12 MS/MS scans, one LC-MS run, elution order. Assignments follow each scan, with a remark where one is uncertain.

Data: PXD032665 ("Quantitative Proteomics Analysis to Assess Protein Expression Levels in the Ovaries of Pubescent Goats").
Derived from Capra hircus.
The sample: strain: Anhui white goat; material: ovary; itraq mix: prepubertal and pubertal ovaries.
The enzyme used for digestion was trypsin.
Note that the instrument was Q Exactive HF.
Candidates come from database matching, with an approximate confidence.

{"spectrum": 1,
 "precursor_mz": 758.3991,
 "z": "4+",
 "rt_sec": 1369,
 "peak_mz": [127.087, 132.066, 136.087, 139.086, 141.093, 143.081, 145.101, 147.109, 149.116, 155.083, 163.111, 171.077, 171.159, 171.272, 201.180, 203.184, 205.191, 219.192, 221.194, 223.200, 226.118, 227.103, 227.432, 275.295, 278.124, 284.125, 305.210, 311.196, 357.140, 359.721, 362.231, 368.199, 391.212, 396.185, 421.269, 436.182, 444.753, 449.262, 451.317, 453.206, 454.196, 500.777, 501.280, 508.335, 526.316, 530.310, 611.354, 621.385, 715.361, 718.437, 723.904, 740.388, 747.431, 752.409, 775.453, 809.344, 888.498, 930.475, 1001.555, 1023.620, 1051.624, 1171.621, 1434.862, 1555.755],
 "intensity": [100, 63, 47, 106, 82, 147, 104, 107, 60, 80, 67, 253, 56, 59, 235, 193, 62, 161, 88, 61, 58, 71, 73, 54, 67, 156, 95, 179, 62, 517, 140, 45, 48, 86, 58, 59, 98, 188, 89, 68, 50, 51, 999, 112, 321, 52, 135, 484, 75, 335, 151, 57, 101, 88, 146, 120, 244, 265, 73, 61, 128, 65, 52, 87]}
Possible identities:
1. [iTRAQ8plex]-GSP[Oxidation]GK[iTRAQ8plex]P[Oxidation]GPQGPSGDP[Oxidation]GP[Oxidation]P[Oxidation]GPP[Oxidation]GK[iTRAQ8plex] (70%)
Precursor neutral mass: 3029.567 Da
Assigned peaks: int(P[Oxidation]G-28) = 143.081, int(P[Oxidation]G) = 171.077, int(PQ) = 226.118, int(P[Oxidation]P[Oxidation]) = 227.103, whole tag = 305.210, y3^2+ = 311.196, int(PSGD) = 357.140, y4^2+ = 359.721, b1 = 362.231, int(P[Oxidation]GPQ) = 396.185, a2 = 421.269, y6^2+ = 444.753, b2 = 449.262, y1 = 451.317, int(P[Oxidation]GPQG) = 453.206, y7^2+ = 501.280, y2 = 508.335, b5^2+ = 526.316, b7^2+ = 611.354, y3 = 621.385, y4 = 718.437, b9^2+ = 723.904, b10^2+ = 752.409, y5 = 775.453, y6 = 888.498, b14^2+ = 930.475, y7 = 1001.555, b5 = 1051.624, y9 = 1171.621

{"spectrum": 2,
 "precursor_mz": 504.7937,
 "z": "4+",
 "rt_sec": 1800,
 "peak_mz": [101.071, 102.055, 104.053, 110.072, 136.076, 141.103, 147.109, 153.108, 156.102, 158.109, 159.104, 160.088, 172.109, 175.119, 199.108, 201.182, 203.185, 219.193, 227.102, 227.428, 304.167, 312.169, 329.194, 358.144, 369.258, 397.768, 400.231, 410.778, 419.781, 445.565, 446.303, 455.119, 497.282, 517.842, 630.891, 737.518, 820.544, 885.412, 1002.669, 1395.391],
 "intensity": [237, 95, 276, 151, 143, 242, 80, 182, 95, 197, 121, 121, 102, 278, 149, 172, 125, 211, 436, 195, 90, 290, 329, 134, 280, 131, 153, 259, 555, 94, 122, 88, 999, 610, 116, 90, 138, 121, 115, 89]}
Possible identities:
1. [iTRAQ8plex]-K[iTRAQ8plex]TPVPEMQPAPGR (99%)
Modifications: an iTRAQ 8-plex tag on the N-terminus and an iTRAQ 8-plex tag on K1
Theoretical neutral mass: 2015.1447 Da
Share of listed intensity explained: 66%
Precursor neutral mass: 2015.146 Da
Assigned peaks: Q immonium = 101.071, E immonium = 102.055, M immonium = 104.053, y1 = 175.119, int(TP) = 199.108, int(PE) = 227.102, y3-17 = 312.169, y3 = 329.194, int(PEM) = 358.144, b1^2+ = 369.258, y4 = 400.231, b2-18^2+ = 410.778, b2^2+ = 419.781, y5 = 497.282, b4^2+ = 517.842, b6^2+ = 630.891, b1 = 737.518, b2-18 = 820.544, y8 = 885.412

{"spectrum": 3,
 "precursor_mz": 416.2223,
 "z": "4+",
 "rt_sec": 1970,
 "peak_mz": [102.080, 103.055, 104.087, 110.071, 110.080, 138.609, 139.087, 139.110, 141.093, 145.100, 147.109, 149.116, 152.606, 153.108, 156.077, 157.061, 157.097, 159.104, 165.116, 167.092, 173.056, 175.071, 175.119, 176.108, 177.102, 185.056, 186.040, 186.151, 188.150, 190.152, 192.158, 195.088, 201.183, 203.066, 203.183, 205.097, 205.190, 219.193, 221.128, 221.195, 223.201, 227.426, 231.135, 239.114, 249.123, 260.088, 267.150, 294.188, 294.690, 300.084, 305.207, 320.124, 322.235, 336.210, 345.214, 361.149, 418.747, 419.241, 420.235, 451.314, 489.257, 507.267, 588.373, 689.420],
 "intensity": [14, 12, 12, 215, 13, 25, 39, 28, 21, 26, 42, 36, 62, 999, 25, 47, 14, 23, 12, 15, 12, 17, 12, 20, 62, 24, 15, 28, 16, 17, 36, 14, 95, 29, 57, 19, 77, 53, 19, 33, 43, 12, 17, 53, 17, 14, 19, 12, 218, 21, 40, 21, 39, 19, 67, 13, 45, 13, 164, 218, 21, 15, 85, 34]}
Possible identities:
1. [iTRAQ8plex]-N[Deamidated]SDGFFTHK[iTRAQ8plex] (99%)
Modifications: an iTRAQ 8-plex tag on the N-terminus, deamidation on N1 and an iTRAQ 8-plex tag on K9
Theoretical neutral mass: 1660.8670 Da
Share of listed intensity explained: 32%
Precursor neutral mass: 1660.860 Da
Assigned peaks: H immonium = 110.071, y2^2+ = 294.690, int(DGF) = 320.124, y3-18^2+ = 336.210, y3^2+ = 345.214, y4^2+ = 418.747, b1 = 420.235, y1 = 451.314, b2-18 = 489.257, b2 = 507.267, y2 = 588.373, y3 = 689.420

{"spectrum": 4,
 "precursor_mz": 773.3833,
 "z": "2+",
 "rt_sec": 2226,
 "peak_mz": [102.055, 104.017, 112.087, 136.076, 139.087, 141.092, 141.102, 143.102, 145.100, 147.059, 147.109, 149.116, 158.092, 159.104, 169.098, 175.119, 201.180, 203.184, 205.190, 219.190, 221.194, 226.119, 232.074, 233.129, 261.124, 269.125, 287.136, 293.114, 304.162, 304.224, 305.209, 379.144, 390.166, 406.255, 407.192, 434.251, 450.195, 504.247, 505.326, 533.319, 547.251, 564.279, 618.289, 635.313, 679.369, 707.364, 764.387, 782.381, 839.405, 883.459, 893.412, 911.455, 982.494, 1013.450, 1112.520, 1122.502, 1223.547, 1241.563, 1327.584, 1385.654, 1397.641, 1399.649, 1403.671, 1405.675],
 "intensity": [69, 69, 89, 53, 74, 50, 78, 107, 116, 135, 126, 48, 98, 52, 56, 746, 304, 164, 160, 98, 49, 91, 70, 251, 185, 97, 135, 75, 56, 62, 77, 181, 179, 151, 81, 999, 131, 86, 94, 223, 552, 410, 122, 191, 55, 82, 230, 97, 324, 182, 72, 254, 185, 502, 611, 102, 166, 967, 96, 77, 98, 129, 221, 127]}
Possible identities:
1. [iTRAQ8plex]-EVC[Propionamide]GFAPYER (90%)
Modifications: an iTRAQ 8-plex tag on the N-terminus and propionamide on C3
Theoretical neutral mass: 1544.7600 Da
Share of listed intensity explained: 65%
Precursor neutral mass: 1544.752 Da
Assigned peaks: E immonium = 102.055, R-17 immonium = 112.087, Y immonium = 136.076, int(AP-28) = 141.102, y1-17 = 158.092, int(AP) = 169.098, y1 = 175.119, int(C[Propionamide]G) = 232.074, int(PY-28) = 233.129, int(PY) = 261.124, y2-17 = 287.136, int(YE) = 293.114, y2 = 304.162, int(C[Propionamide]GF) = 379.144, int(PYE) = 390.166, a1 = 406.255, b1 = 434.251, y3-17 = 450.195, a2 = 505.326, b2 = 533.319, y4-17 = 547.251, y4 = 564.279, y5-17 = 618.289, y5 = 635.313, a3 = 679.369, b3 = 707.364, b4 = 764.387, y6 = 782.381, y7 = 839.405, a5 = 883.459, b5 = 911.455, b6 = 982.494, y8 = 1013.450, y9 = 1112.520

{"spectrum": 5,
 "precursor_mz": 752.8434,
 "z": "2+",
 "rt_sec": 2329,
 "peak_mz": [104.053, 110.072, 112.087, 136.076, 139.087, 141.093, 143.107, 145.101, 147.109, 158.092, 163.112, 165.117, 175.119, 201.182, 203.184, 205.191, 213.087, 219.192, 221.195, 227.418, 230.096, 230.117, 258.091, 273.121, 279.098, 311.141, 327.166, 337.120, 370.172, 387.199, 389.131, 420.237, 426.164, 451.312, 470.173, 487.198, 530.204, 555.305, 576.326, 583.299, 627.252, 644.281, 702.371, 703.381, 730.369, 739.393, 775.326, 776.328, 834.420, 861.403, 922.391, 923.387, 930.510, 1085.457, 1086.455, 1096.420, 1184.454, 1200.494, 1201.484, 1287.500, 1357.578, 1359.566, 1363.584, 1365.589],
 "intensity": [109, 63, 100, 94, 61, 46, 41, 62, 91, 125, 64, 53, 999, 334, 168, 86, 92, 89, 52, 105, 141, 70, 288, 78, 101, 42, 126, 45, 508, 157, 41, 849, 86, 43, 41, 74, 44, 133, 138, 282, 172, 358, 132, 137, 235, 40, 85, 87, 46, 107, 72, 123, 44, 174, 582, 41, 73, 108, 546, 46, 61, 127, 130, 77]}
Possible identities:
1. [iTRAQ8plex]-DYFMPC[Carbamidomethyl]PN[Deamidated]R (99%)
Modifications: an iTRAQ 8-plex tag on the N-terminus, carbamidomethylation on C6 and deamidation on N8
Theoretical neutral mass: 1503.6793 Da
Share of listed intensity explained: 56%
Precursor neutral mass: 1503.672 Da
Assigned peaks: M immonium = 104.053, R-17 immonium = 112.087, Y immonium = 136.076, y1-17 = 158.092, y1 = 175.119, int(PN[Deamidated]) = 213.087, int(PC[Carbamidomethyl]-28) = 230.096, int(PC[Carbamidomethyl]) = 258.091, y2-17 = 273.121, int(YF) = 311.141, y3-17 = 370.172, y3 = 387.199, int(MPC[Carbamidomethyl]) = 389.131, b1 = 420.237, int(PC[Carbamidomethyl]PN[Deamidated]) = 470.173, y4-17 = 530.204, a2 = 555.305, b2 = 583.299, y5-17 = 627.252, y5 = 644.281, a3 = 702.371, b3 = 730.369, y6 = 775.326, b4 = 861.403, y7 = 922.391, y8 = 1085.457

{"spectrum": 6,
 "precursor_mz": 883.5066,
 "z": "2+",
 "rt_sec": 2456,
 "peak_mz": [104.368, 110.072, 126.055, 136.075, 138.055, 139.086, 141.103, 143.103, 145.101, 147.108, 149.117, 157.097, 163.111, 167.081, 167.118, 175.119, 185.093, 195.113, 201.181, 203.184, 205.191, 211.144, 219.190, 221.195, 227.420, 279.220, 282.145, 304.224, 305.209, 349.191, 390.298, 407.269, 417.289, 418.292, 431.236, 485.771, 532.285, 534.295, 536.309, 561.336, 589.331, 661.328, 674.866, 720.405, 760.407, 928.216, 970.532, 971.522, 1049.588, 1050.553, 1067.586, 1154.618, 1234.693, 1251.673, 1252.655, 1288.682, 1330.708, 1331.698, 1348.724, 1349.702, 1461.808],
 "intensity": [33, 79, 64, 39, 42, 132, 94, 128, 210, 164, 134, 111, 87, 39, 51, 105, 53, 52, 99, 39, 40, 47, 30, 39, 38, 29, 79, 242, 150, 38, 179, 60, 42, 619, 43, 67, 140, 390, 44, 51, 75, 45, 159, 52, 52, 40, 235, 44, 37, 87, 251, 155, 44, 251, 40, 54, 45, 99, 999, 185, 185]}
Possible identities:
1. [iTRAQ8plex]-LPPSPPIVETAQGR (99%)
Modifications: an iTRAQ 8-plex tag on the N-terminus
Theoretical neutral mass: 1765.0041 Da
Share of listed intensity explained: 52%
Organism: Capra hircus
Precursor neutral mass: 1764.999 Da
Assigned peaks: int(PS-28) = 157.097, int(PS-18) = 167.081, int(PP-28) = 167.118, y1 = 175.119, int(PS) = 185.093, int(PP) = 195.113, int(PI) = 211.144, int(PPS) = 282.145, a1 = 390.298, int(PPIV) = 407.269, y4 = 431.236, y9^2+ = 485.771, y5 = 532.285, y10^2+ = 534.295, int(PPIVE) = 536.309, y6 = 661.328, y13^2+ = 674.866, y9 = 970.532, y10-17 = 1050.553, y10 = 1067.586, y11 = 1154.618, y12 = 1251.673, y13-18 = 1330.708, y13-17 = 1331.698, y13 = 1348.724

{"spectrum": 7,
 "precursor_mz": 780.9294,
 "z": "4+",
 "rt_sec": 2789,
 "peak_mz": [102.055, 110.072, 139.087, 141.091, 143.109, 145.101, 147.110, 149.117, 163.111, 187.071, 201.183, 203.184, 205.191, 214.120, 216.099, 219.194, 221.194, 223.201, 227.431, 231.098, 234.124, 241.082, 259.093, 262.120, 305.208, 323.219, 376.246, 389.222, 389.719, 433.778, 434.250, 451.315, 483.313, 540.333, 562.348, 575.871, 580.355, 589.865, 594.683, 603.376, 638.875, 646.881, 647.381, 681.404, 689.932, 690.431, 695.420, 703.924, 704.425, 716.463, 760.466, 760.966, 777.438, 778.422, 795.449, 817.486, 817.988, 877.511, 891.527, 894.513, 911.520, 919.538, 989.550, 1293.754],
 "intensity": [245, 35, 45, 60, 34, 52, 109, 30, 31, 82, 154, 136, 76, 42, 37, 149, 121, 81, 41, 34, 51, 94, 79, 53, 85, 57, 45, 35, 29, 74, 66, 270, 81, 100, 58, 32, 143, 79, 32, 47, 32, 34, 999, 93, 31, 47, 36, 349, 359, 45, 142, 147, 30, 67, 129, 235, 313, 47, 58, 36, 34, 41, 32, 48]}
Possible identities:
1. [iTRAQ8plex]-EK[iTRAQ8plex]VNVDIINFGEEEVNTEK[iTRAQ8plex] with an M+2 precursor (98%)
Modifications: an iTRAQ 8-plex tag on the N-terminus, an iTRAQ 8-plex tag on K2 and an iTRAQ 8-plex tag on K19
Theoretical neutral mass: 3117.6962 Da
Share of listed intensity explained: 69%
Precursor neutral mass: 3119.688 Da (M+2 peak)
Assigned peaks: E immonium = 102.055, int(GE) = 187.071, int(NT) = 216.099, int(TE) = 231.098, int(EE-18) = 241.082, int(EE) = 259.093, y4-18^2+ = 389.222, b2^2+ = 433.778, b1 = 434.250, y1 = 451.315, b3^2+ = 483.313, b4^2+ = 540.333, y2-18 = 562.348, y2 = 580.355, b5^2+ = 589.865, b6^2+ = 647.381, y3 = 681.404, b7^2+ = 703.924, b7^2+ M+1 = 704.425, b8^2+ = 760.466, b8^2+ M+1 = 760.966, y4-18 = 777.438, y4-17 = 778.422, y4 = 795.449, b9^2+ = 817.486, b9^2+ M+1 = 817.988, y5 = 894.513, b11^2+ = 919.538, b6 = 1293.754

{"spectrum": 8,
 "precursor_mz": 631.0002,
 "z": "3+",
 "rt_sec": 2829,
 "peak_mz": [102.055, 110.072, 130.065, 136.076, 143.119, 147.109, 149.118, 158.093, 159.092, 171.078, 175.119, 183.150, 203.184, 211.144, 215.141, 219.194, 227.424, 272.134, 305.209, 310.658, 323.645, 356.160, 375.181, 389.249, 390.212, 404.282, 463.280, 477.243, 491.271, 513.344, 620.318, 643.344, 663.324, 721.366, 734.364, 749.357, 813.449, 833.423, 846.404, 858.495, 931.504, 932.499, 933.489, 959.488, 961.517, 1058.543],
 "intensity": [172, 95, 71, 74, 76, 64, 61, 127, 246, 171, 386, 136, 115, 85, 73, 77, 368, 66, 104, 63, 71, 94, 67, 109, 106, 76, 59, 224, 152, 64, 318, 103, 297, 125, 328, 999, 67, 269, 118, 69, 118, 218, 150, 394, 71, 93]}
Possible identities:
1. [iTRAQ8plex]-GEEEPLVVAWSTNR (99%)
Modifications: an iTRAQ 8-plex tag on the N-terminus
Theoretical neutral mass: 1889.9790 Da
Share of listed intensity explained: 68%
Precursor neutral mass: 1889.979 Da
Assigned peaks: E immonium = 102.055, y1-17 = 158.093, W immonium = 159.092, y1 = 175.119, int(PL-28) = 183.150, int(PL) = 211.144, y2-17 = 272.134, y5-17^2+ = 323.645, y3 = 390.212, a2 = 463.280, y4 = 477.243, b2 = 491.271, b3 = 620.318, y5 = 663.324, a4 = 721.366, y6 = 734.364, b4 = 749.357, y7 = 833.423, b5 = 846.404, a6 = 931.504, y8 = 932.499, b6 = 959.488

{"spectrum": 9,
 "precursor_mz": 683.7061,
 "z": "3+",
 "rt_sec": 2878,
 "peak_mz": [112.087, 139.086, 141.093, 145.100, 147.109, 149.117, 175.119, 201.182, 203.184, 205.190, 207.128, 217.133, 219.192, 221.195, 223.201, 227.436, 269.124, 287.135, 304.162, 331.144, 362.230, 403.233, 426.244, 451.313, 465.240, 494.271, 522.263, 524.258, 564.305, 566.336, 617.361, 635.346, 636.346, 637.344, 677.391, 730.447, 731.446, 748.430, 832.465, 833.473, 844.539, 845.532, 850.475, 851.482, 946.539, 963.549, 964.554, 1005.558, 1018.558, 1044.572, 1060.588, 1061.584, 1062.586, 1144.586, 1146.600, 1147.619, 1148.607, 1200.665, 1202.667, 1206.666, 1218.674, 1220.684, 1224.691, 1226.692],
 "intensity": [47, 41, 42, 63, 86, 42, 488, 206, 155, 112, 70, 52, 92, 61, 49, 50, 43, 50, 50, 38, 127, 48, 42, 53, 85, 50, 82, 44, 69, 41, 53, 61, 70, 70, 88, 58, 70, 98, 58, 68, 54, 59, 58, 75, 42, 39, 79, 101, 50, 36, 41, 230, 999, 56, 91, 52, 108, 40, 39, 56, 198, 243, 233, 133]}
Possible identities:
1. [iTRAQ8plex]-C[Carbamidomethyl]VLAAGSPFFQDK[iTRAQ8plex] with an M+1 precursor (65%)
Precursor neutral mass: 2048.096 Da (M+1 peak)
Assigned peaks: y1 = 451.313, b1 = 465.240, b2 = 564.305, y2 = 566.336, b3 = 677.391, b4 = 748.430, b8 = 1060.588, b8 M+1 = 1061.584

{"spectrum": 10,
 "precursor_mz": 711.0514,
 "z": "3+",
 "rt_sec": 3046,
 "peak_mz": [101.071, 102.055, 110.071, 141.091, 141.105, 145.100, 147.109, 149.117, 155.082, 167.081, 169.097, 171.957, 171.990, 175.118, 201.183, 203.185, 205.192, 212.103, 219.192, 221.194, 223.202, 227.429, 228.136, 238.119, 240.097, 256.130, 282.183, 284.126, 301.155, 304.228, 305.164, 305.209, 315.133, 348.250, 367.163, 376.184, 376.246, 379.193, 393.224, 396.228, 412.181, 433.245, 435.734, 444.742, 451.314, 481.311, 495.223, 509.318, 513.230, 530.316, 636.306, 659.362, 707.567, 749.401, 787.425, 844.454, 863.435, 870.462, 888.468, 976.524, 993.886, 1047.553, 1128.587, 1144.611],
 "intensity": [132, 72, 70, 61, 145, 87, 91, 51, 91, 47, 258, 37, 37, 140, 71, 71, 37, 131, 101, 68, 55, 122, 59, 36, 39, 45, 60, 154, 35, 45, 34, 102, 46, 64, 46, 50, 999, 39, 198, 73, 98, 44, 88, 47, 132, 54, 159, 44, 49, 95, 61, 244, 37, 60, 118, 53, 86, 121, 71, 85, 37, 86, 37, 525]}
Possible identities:
1. [iTRAQ8plex]-APGEQTVPALNLQN[Deamidated]AFR (95%)
Modifications: an iTRAQ 8-plex tag on the N-terminus and deamidation on N14
Theoretical neutral mass: 2130.1376 Da
Share of listed intensity explained: 60%
Precursor neutral mass: 2130.132 Da
Assigned peaks: Q immonium = 101.071, E immonium = 102.055, int(PG) = 155.082, int(PA) = 169.097, y1 = 175.118, int(LN) = 228.136, int(PGE) = 284.126, y2-17 = 305.164, a1 = 348.250, b1 = 376.246, y3 = 393.224, int(PGEQ) = 412.181, int(PGEQT) = 513.230, b3 = 530.316, y5 = 636.306, b4 = 659.362, y6 = 749.401, b5 = 787.425, y7 = 863.435, b6-18 = 870.462, b6 = 888.468, y8 = 976.524, y9 = 1047.553, y10 = 1144.611

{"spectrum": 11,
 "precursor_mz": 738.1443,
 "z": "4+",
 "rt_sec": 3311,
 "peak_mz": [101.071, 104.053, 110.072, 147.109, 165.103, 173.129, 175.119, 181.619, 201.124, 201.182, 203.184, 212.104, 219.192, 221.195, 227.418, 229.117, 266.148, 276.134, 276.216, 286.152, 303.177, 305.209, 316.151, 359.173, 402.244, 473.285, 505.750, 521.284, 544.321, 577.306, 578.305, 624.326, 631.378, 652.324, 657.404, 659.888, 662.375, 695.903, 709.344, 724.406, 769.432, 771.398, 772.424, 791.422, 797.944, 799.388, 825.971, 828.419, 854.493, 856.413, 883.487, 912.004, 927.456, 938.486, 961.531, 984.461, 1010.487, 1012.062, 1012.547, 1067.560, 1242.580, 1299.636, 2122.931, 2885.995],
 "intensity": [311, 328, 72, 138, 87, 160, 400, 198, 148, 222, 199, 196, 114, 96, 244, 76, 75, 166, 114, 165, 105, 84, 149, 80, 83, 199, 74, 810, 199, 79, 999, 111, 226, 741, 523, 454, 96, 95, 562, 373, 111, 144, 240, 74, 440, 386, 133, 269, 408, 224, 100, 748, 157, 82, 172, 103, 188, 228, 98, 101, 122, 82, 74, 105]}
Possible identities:
1. [iTRAQ8plex]-TDMFQTVDLFEGK[iTRAQ8plex]D[Carbamidomethyl]LAAVQR (35%)
2. [iTRAQ8plex]-TDMFQTVDLFE[Carbamidomethyl]GK[iTRAQ8plex]DLAAVQR (30%)
3. [iTRAQ8plex]-TDMFQTVD[Carbamidomethyl]LFEGK[iTRAQ8plex]DLAAVQR (5%)
Precursor neutral mass: 2948.548 Da
Assigned peaks for the first candidate: Q immonium = 101.071, M immonium = 104.053, int(TV-28) = 173.129, y1 = 175.119, int(TV) = 201.124, int(DL) = 229.117, int(FQ) = 276.134, y2-17 = 286.152, y2 = 303.177, int(TVD) = 316.151, y3 = 402.244, y4 = 473.285, b2 = 521.284, y5 = 544.321, a3 = 624.326, y8^2+ = 631.378, b3 = 652.324, y6 = 657.404, y9^2+ = 659.888, int(GK[iTRAQ8plex]D[Carbamidomethyl]) = 662.375, y10^2+ = 724.406, a4 = 771.398, int(EGK[iTRAQ8plex]D[Carbamidomethyl]) = 791.422, y11^2+ = 797.944, b4 = 799.388, y12^2+ = 854.493, y13^2+ = 912.004, b5 = 927.456, y14^2+ = 961.531, b6-18 = 1010.487, y15^2+ = 1012.062, y16-17^2+ = 1067.560, b8 = 1242.580

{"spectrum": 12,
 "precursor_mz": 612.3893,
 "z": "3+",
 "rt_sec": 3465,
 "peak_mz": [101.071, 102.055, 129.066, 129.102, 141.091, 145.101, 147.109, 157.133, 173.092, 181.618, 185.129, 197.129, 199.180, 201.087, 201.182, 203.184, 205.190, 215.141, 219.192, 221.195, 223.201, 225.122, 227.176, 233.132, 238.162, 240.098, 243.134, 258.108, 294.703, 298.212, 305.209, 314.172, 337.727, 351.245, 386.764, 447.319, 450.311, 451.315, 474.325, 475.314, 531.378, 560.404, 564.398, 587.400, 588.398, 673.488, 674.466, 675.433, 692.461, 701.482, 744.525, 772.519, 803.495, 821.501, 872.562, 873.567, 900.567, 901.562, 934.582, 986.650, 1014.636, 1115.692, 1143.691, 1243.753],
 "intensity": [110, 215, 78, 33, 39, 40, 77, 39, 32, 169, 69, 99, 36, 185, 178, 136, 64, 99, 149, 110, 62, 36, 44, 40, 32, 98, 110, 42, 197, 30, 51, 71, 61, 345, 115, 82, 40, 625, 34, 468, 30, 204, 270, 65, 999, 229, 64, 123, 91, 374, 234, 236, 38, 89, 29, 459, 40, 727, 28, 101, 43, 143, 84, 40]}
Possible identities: unidentified
Precursor neutral mass: 1834.146 Da